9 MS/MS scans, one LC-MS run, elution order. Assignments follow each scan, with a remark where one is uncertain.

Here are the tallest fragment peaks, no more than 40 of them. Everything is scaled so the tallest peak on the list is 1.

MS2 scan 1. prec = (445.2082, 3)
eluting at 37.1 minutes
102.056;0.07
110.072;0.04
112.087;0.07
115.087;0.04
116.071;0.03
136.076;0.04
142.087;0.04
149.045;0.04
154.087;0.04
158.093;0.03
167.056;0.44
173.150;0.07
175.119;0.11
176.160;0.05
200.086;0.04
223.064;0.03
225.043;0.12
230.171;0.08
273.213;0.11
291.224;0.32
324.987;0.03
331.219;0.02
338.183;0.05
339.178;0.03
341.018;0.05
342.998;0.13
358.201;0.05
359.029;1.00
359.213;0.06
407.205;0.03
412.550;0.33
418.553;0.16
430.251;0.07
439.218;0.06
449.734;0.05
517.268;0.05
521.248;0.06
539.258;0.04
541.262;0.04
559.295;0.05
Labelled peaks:
- imm E, 102.056
- imm R-NH3, 112.087
- imm Y, 136.076
- y1-NH3, 158.093
- y1, 175.119
- cleaved tag, 230.171
- a1, 331.219
- y2, 338.183
- y5-H3PO4^2, 339.178
- b4^2, 358.201
- b1, 359.213
- y3-H3PO4, 407.205
- precursor-H3PO4^3, 412.550
- b2, 430.251
- y7-H3PO4^2, 439.218
- b6-H3PO4^2, 449.734
- y4-H3PO4, 521.248
- b3, 559.295
Sequence: (+229.16)-EAERNS(+79.97)YR (almost certain, 99%)
Mods: a TMT 6/10/11-plex tag on the N-terminus and phosphorylation on S6
Error: +0.1 ppm
Source protein: Ankyrin-2 (Ank2, Q8C8R3)
Position in protein: 939-946
Taxon: Mus musculus

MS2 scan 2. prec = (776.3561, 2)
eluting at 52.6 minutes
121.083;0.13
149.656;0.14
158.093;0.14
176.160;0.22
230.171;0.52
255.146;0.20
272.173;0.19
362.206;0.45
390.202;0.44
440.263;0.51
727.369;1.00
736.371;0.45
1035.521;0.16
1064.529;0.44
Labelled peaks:
- y1-NH3, 158.093
- cleaved tag, 230.171
- y2-NH3, 255.146
- y2, 272.173
- a1, 362.206
- b1, 390.202
- y4, 440.263
- precursor-H3PO4^2, 727.369
- y10-H3PO4, 1064.529
Sequence: (+229.16)-C(+57.02)PGQC(+57.02)LS(+79.97)PAPR (highly likely, 90%)
Mods: a TMT 6/10/11-plex tag on the N-terminus, carbamidomethylation on C1, carbamidomethylation on C5 and phosphorylation on S7
Error: +2.5 ppm
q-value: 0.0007
Source protein: C-Jun-amino-terminal kinase-interacting protein 2 (Mapk8ip2, Q9ERE9)
Position in protein: 374-384
Taxon: Mus musculus

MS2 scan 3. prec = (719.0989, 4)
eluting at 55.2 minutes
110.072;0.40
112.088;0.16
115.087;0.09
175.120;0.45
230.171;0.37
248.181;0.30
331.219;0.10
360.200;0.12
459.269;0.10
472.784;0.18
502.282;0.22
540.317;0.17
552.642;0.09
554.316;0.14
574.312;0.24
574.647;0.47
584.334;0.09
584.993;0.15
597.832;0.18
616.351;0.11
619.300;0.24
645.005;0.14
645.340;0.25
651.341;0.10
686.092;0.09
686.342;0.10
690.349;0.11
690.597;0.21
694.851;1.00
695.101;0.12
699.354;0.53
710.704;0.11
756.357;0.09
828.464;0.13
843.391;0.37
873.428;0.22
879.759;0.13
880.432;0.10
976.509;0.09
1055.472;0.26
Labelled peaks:
- imm H, 110.072
- imm R-NH3, 112.088
- y1, 175.120
- cleaved tag, 230.171
- a1, 331.219
- y3, 360.200
- y4, 459.269
- b4^2, 472.784
- b9^3, 502.282
- b5^2, 554.316
- b6^2, 597.832
- y5, 619.300
- y6, 756.357
- y7, 843.391
- y9, 1055.472
Sequence: (+229.16)-EK(+229.16)NNYSPGRFS(+79.97)PDSHC(+57.02)VANR (more likely than not, 70%) or (+229.16)-EK(+229.16)NNYS(+79.97)PGRFSPDSHC(+57.02)VANR (less likely, 25%) or (+229.16)-EK(+229.16)NNY(+79.97)SPGRFSPDSHC(+57.02)VANR (less likely, 5%)
The site of the modification is ambiguous.
Source protein: Partitioning defective 3 homolog (Pard3, Q99NH2)
Position in protein: 373-392
Taxon: Mus musculus

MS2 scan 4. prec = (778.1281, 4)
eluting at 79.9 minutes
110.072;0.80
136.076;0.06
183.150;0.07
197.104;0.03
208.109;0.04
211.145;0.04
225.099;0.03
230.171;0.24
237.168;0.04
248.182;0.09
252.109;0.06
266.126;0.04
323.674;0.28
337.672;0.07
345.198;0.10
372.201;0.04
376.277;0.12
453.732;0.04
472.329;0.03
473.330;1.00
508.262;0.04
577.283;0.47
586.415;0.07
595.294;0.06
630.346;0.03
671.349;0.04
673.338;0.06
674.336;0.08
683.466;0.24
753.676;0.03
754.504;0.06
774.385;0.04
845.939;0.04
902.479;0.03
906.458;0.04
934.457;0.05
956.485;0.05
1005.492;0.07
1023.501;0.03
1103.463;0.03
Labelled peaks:
- imm H, 110.072
- imm Y, 136.076
- internal PL-CO, 183.150
- internal SH-CO, 197.104
- internal PL, 211.145
- internal SH, 225.099
- cleaved tag, 230.171
- y2^2, 237.168
- internal HN, 252.109
- internal HQ, 266.126
- b1, 345.198
- y1, 376.277
- y2, 473.330
- b2, 508.262
- b3-H3PO4, 577.283
- y3, 586.415
- b4-H3PO4, 674.336
- y4, 683.466
- y5, 754.504
- b6-H3PO4, 934.457
- b7-H3PO4, 1005.492
- b7, 1103.463
Sequence: (+229.16)-DYS(+79.97)PPYAPSHQQYSSSHNAPLPK(+229.16) (almost certain, 98%)
Mods: a TMT 6/10/11-plex tag on the N-terminus, phosphorylation on S3 and a TMT 6/10/11-plex tag on K23
Error: +2.7 ppm
Source protein: Zinc finger CCCH domain-containing protein 4 (Zc3h4, Q6ZPZ3)
Position in protein: 157-179
Taxon: Mus musculus

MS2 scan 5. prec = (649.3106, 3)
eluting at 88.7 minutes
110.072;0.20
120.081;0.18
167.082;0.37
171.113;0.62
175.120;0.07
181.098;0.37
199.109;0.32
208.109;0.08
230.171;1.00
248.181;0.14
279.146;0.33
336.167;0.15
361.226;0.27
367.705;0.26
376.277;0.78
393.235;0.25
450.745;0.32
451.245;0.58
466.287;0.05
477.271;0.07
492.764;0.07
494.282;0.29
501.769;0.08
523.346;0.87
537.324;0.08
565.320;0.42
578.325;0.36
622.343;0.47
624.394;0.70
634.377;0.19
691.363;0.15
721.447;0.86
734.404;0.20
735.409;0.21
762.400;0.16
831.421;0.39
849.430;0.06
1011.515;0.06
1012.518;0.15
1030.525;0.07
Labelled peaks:
- imm F, 120.081
- internal PT-CO, 171.113
- internal PT-H2O, 181.098
- internal PT, 199.109
- cleaved tag, 230.171
- y4^2, 361.226
- y1, 376.277
- b1, 393.235
- a2, 466.287
- b2, 494.282
- y2, 523.346
- a3, 537.324
- b3, 565.320
- b4, 622.343
- y3, 624.394
- b5-H2O, 691.363
- y4, 721.447
- b6-H2O, 762.400
- b7-H3PO4, 849.430
Sequence: (+229.16)-YTAGSAS(+79.97)PT(+79.97)PTFK(+229.16) (about even, 45%) or (+229.16)-YTAGS(+79.97)ASPT(+79.97)PTFK(+229.16) (less likely, 35%) or (+229.16)-YTAGS(+79.97)AS(+79.97)PTPTFK(+229.16) (less likely, 15%)
The site of the modification is ambiguous.
Source protein: Bridge-like lipid transfer protein family member 1 (Bltp1, A2AAE1)
Position in protein: 2597-2609
Taxon: Mus musculus

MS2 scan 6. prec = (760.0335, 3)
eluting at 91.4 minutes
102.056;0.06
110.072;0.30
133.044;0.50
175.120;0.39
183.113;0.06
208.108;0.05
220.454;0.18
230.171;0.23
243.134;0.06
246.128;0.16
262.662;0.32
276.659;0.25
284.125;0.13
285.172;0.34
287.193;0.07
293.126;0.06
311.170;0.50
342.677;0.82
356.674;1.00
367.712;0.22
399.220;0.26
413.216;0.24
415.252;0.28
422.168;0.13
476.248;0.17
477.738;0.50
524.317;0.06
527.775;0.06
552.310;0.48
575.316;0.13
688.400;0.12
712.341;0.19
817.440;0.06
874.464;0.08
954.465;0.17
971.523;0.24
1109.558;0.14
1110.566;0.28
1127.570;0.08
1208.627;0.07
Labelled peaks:
- imm E, 102.056
- imm H, 110.072
- imm C(cam), 133.044
- y1, 175.120
- cleaved tag, 230.171
- internal IE, 243.134
- b3^2, 276.659
- internal PGE, 284.125
- b1, 287.193
- b4^2, 356.674
- b5^2, 413.216
- b2, 415.252
- y4, 476.248
- b6^2, 477.738
- a3, 524.317
- b3, 552.310
- y5, 575.316
- y6, 688.400
- b4, 712.341
- y7, 817.440
- y8, 874.464
- b6, 954.465
- y9, 971.523
- y11-H3PO4, 1127.570
Sequence: (+229.16)-GQHC(+57.02)IEVSS(+79.97)PGELVTAER (highly likely, 85%) or (+229.16)-GQHC(+57.02)IEVS(+79.97)SPGELVTAER (less likely, 10%)
The site of the modification is ambiguous.
Mods: a TMT 6/10/11-plex tag on the N-terminus, carbamidomethylation on C4 and phosphorylation on S9
Error: +5.4 ppm
Source protein: Tau-tubulin kinase 2 (Ttbk2, Q3UVR3)
Position in protein: 796-813
Taxon: Mus musculus

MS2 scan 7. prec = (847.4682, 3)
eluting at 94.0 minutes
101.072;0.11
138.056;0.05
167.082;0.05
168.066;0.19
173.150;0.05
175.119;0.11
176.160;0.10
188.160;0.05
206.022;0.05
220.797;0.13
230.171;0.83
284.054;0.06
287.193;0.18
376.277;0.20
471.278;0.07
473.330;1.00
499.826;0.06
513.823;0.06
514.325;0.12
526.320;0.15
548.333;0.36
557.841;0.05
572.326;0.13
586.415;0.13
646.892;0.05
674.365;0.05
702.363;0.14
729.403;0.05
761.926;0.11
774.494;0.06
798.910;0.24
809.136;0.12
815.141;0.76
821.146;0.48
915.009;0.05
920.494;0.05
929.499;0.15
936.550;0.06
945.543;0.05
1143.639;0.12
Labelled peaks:
- cleaved tag, 230.171
- b1, 287.193
- y1, 376.277
- b3, 471.278
- y2, 473.330
- b6^2, 513.823
- b7-H3PO4^2, 548.333
- b4, 572.326
- y3, 586.415
- b9^2, 674.365
- y5, 774.494
Sequence: (+229.16)-GPSTPK(+229.16)S(+79.97)PGASNFSTLPK(+229.16) (almost certain, 98%)
Mods: a TMT 6/10/11-plex tag on the N-terminus, a TMT 6/10/11-plex tag on K6, phosphorylation on S7 and a TMT 6/10/11-plex tag on K18
Error: +6.8 ppm
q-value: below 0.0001
Source protein: Ubiquitin carboxyl-terminal hydrolase 15 (Usp15, Q8R5H1)
Position in protein: 223-240
Taxon: Mus musculus

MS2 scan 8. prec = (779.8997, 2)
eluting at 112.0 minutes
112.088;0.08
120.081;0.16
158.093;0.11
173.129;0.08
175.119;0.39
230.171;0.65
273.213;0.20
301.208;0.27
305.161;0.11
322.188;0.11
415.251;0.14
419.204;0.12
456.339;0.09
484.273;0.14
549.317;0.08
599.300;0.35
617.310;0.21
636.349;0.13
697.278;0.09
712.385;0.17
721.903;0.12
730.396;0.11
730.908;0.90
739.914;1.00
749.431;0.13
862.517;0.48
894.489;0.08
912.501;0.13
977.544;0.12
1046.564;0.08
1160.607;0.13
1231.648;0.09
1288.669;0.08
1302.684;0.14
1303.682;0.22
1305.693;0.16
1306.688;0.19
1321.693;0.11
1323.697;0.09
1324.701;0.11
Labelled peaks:
- imm R-NH3, 112.088
- imm F, 120.081
- y1-NH3, 158.093
- y1, 175.119
- cleaved tag, 230.171
- a1, 273.213
- b1, 301.208
- y2-NH3, 305.161
- y2, 322.188
- b2, 415.251
- y3-NH3, 419.204
- b3-H3PO4, 484.273
- y4, 549.317
- b4-H3PO4, 599.300
- y5, 636.349
- b4, 697.278
- b5-H3PO4, 712.385
- precursor-H3PO4^2, 730.908
- y6, 749.431
- y7, 862.517
- b7-H3PO4, 912.501
- y8, 977.544
- y9-H3PO4, 1046.564
- y10-H3PO4, 1160.607
Sequence: (+229.16)-ANS(+79.97)DIISLNFR (almost certain, 99%)
Mods: a TMT 6/10/11-plex tag on the N-terminus and phosphorylation on S3
Error: +6.0 ppm
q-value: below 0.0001
Source protein: Protein FAM110B (Fam110b, Q8C739)
Position in protein: 295-305
Taxon: Mus musculus

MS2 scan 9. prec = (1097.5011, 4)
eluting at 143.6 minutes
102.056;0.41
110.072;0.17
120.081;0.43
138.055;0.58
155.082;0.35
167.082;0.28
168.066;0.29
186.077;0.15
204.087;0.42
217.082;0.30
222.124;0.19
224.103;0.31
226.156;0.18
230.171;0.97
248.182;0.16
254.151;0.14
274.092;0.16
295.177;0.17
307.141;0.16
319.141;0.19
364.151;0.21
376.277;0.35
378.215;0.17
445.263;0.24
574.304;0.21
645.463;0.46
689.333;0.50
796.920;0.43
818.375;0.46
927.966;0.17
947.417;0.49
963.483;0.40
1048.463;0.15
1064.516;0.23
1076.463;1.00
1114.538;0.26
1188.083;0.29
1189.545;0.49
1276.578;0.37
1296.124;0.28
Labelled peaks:
- imm E, 102.056
- imm F, 120.081
- internal PG, 155.082
- internal SE, 217.082
- cleaved tag, 230.171
- internal PGV, 254.151
- internal SEF, 364.151
- y1, 376.277
- b2, 445.263
- b3, 574.304
- y3, 645.463
- b4, 689.333
- y11^2, 796.920
- b5, 818.375
- y13^2, 927.966
- b6, 947.417
- y14^2, 963.483
- a7, 1048.463
- y16^2, 1064.516
- b7, 1076.463
- b8, 1189.545
- b9, 1276.578
Sequence: (+229.16)-SQEDEEEISTS(+79.97)PGVSEFVSDAFDTC(+57.02)SLNQEDLRK(+229.16) (more likely than not, 70%) or (+229.16)-SQEDEEEISTSPGVS(+79.97)EFVSDAFDTC(+57.02)SLNQEDLRK(+229.16) (less likely, 15%) or something unlisted (less likely, 15%)
The site of the modification is ambiguous.
Source protein: Synapse-associated protein 1 (Syap1, Q9D5V6)
Position in protein: 273-306
Taxon: Mus musculus

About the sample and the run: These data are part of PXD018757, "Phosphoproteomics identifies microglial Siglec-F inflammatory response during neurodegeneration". The sample was sourced from Mus musculus. Digest: trypsin. Frag. method: HCD.